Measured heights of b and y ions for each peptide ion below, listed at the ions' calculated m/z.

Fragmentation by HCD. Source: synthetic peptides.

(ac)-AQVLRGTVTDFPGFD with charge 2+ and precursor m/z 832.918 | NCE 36
<pre>
[242.114,13] <b2>
[281.113,22] <y2>
[338.135,5] <y3>
[341.182,11] <b3>
[435.187,65] <y4>
[454.266,3] <b4>
[582.256,5] <y5>
[610.367,7] <b5>
[667.389,1] <b6>
[768.436,4] <b7>
[867.505,7] <b8>
[968.552,3] <b9>
[1083.579,100] <b10>
[1230.648,21] <b11>
[1384.722,5] <b13>
</pre>

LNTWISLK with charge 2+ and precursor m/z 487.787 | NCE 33
<pre>
[147.113,100] <y1>
[228.134,48] <b2>
[260.197,39] <y2>
[347.229,75] <y3>
[460.313,56] <y4>
[646.392,44] <y5>
[747.440,76] <y6>
[861.483,64] <y7>
</pre>

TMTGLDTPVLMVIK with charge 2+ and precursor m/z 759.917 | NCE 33
<pre>
[147.113,43] <y1>
[233.095,100] <b2>
[260.197,46] <y2>
[334.143,24] <b3>
[359.265,25] <y3>
[391.165,14] <b4>
[400.259,5] <y7 2+>
[450.783,3] <y8 2+>
[490.306,30] <y4>
[504.249,8] <b5>
[603.390,22] <y5>
[619.276,5] <b6>
[643.873,2] <y12 2+>
[702.458,3] <y6>
[799.511,97] <y7>
[817.376,2] <b8>
[900.559,51] <y8>
[1015.586,80] <y9>
[1029.529,2] <b10>
[1128.670,17] <y10>
[1160.569,1] <b11>
[1185.691,41] <y11>
[1286.739,54] <y12>
</pre>

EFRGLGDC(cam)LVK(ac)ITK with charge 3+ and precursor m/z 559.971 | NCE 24
<pre>
[147.113,9] <y1>
[248.160,13] <y2>
[315.713,14] <y5 2+>
[361.245,11] <y3>
[372.255,11] <y6 2+>
[452.270,16] <y7 2+>
[468.206,12] <b8 2+>
[524.748,13] <b9 2+>
[531.350,56] <y4>
[538.294,3] <y9 2+>
[574.282,3] <b10 2+>
[630.419,100] <y5>
[659.335,9] <b11 2+>
[701.398,6] <y12 2+>
[743.503,37] <y6>
[775.373,17] <b7>
[903.533,10] <y7>
[935.404,30] <b8>
[1048.488,12] <b9>
[1147.556,3] <b10>
</pre>

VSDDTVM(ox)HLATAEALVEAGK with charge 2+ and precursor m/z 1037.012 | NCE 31
<pre>
[147.113,40] <y1>
[187.108,9] <b2>
[204.134,72] <y2>
[275.171,100] <y3>
[404.214,90] <y4>
[417.162,10] <b4>
[503.282,47] <y5>
[518.209,25] <b5>
[616.366,23] <y6>
[617.278,17] <b6>
[655.359,10] <y13 2+>
[687.404,22] <y7>
[693.814,22] <b13 2+>
[728.877,11] <y14 2+>
[729.332,33] <b14 2+>
[764.313,9] <b7>
[816.446,17] <y8>
[886.448,12] <y17 2+>
[887.483,22] <y9>
[901.372,30] <b8>
[943.962,6] <y18 2+>
[987.478,16] <y19 2+>
[988.531,39] <y10>
[1014.456,35] <b9>
[1059.568,72] <y11>
[1085.493,24] <b10>
[1172.652,38] <y12>
[1186.541,10] <b11>
[1309.711,35] <y13>
[1386.621,14] <b13>
[1570.742,18] <b15>
[1669.810,9] <b16>
[1798.853,7] <b17>
</pre>

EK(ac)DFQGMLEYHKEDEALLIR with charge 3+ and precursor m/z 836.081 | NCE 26
<pre>
[175.119,6] <y1>
[300.155,17] <b2>
[415.182,3] <b3>
[543.811,6] <y9 2+>
[562.251,2] <b4>
[585.408,2] <y5>
[612.341,10] <y10 2+>
[693.872,14] <y11 2+>
[714.451,6] <y6>
[758.394,17] <y12 2+>
[814.936,19] <y13 2+>
[829.478,6] <y7>
[880.456,15] <y14 2+>
[908.967,100] <y15 2+>
[958.520,13] <y8>
[972.996,30] <y16 2+>
[1046.530,34] <y17 2+>
[1086.615,9] <y9>
[1104.044,74] <y18 2+>
[1223.674,3] <y10>
[1386.738,3] <y11>
</pre>

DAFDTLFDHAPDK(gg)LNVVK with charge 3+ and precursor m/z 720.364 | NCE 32
<pre>
[147.113,48] <y1>
[173.128,9] <y3 2+>
[187.071,87] <b2>
[246.181,47] <y2>
[334.140,18] <b3>
[345.250,17] <y3>
[459.293,19] <y4>
[549.319,7] <y9 2+>
[550.214,12] <b5>
[572.377,12] <y5>
[617.849,32] <y10 2+>
[675.362,25] <y11 2+>
[748.896,61] <y12 2+>
[805.438,34] <y13 2+>
[814.515,13] <y6>
[855.962,65] <y14 2+>
[913.476,100] <y15 2+>
[925.394,10] <b8>
[987.010,52] <y16 2+>
[1026.594,84] <y8>
[1097.631,34] <y9>
[1234.690,11] <y10>
[1349.717,13] <y11>
</pre>

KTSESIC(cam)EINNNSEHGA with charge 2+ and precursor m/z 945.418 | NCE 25
<pre>
[284.135,75] <y3>
[646.341,50] <b6>
[842.339,75] <y8>
[872.384,100] <b15 2+>
[900.894,50] <b16 2+>
[955.423,25] <y9>
[1048.498,25] <b9>
[1244.496,25] <y11>
</pre>

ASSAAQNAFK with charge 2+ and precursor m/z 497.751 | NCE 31
<pre>
[147.113,83] <y1>
[159.076,58] <b2>
[294.181,20] <y2>
[339.682,11] <y6 2+>
[365.218,12] <y3>
[418.717,8] <y8 2+>
[462.233,10] <y9 2+>
[479.261,28] <y4>
[607.320,50] <y5>
[678.357,100] <y6>
[749.394,67] <y7>
[836.426,88] <y8>
[923.458,14] <y9>
</pre>

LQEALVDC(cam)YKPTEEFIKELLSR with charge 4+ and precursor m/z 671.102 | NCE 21
<pre>
[242.150,33] <b2>
[371.193,7] <b3>
[638.333,3] <y15 3+>
[709.698,7] <y17 3+>
[747.393,7] <y18 3+>
[771.072,20] <y19 3+>
[814.086,100] <y20 3+>
[856.772,3] <y21 3+>
</pre>

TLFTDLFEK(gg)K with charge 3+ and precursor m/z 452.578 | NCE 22
<pre>
[147.113,2] <y1>
[215.139,33] <b2>
[333.184,8] <y4 2+>
[362.207,3] <b3>
[389.251,8] <y2>
[389.727,3] <y5 2+>
[447.240,2] <y6 2+>
[497.764,10] <y7 2+>
[518.293,22] <y3>
[571.298,100] <y8 2+>
[578.282,12] <b5>
[627.840,4] <y9 2+>
[665.362,27] <y4>
[691.366,8] <b6>
[778.446,5] <y5>
[893.473,18] <y6>
[994.520,5] <y7>
</pre>

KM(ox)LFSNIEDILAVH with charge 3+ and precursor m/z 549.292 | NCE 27
<pre>
[156.077,38] <y1>
[220.137,1] <y4 2+>
[255.145,25] <y2>
[276.138,2] <b2>
[276.679,5] <y5 2+>
[312.165,4] <b5 2+>
[326.182,38] <y3>
[334.192,2] <y6 2+>
[369.186,8] <b6 2+>
[389.222,9] <b3>
[398.714,3] <y7 2+>
[425.728,13] <b7 2+>
[439.266,61] <y4>
[455.256,6] <y8 2+>
[490.250,5] <b8 2+>
[536.290,16] <b4>
[547.763,11] <b9 2+>
[552.350,20] <y5>
[604.305,2] <b10 2+>
[623.322,10] <b5>
[667.377,76] <y6>
[737.365,100] <b6>
[796.420,55] <y7>
[850.449,30] <b7>
[909.504,3] <y8>
[979.492,3] <b8>
[1094.519,12] <b9>
[1207.603,1] <b10>
</pre>

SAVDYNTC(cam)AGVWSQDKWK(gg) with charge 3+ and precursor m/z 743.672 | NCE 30
<pre>
[131.081,77] <y1 2+>
[159.076,84] <b2>
[258.145,22] <b3>
[261.156,66] <y1>
[373.172,20] <b4>
[447.235,43] <y2>
[546.267,13] <y7 2+>
[575.330,30] <y3>
[690.357,45] <y4>
[739.846,8] <y11 2+>
[790.370,10] <y12 2+>
[818.416,28] <y5>
[905.448,92] <y6>
[928.923,17] <y14 2+>
[986.436,15] <y15 2+>
[1039.415,12] <b10>
[1091.527,100] <y7>
[1138.483,9] <b11>
[1190.595,13] <y8>
[1247.617,35] <y9>
[1318.654,17] <y10>
</pre>

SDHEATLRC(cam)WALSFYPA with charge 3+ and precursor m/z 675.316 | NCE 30
<pre>
[187.108,100] <y2>
[340.125,3] <b3>
[350.171,5] <y3>
[469.168,4] <b4>
[535.738,1] <b9 2+>
[540.205,2] <b5>
[628.777,7] <b10 2+>
[664.296,23] <b11 2+>
[720.838,15] <b12 2+>
[764.354,21] <b13 2+>
[837.888,6] <b14 2+>
[910.438,2] <b8>
[919.420,4] <b15 2+>
[1327.585,2] <b11>
</pre>